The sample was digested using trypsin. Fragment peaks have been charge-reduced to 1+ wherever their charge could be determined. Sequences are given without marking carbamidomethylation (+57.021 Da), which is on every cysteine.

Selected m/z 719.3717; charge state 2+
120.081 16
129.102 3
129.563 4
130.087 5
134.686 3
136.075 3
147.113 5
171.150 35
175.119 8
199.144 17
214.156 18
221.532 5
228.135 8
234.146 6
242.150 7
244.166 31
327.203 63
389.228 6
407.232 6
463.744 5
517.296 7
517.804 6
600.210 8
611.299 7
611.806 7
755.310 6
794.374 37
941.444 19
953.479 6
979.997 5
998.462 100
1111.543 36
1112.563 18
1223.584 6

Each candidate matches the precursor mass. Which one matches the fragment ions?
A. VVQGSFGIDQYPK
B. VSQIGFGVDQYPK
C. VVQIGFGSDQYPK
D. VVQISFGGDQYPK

Candidate C, VVQIGFGSDQYPK.

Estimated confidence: very high, 99%
Marked peaks: 120.081 [immonium F], 129.102 [y1-H2O], 130.087 [y1-NH3], 136.075 [immonium Y], 147.113 [y1], 171.150 [a2], 199.144 [b2], 214.156 [internal QI-CO], 228.135 [internal VQ], 242.150 [internal QI], 244.166 [y2], 327.203 [b3], 407.232 [y3], 611.299 [y11-H2O²⁺], 611.806 [y11-H2O²⁺ iso1], 794.374 [y7], 941.444 [y8], 998.462 [y9], 1111.543 [y10]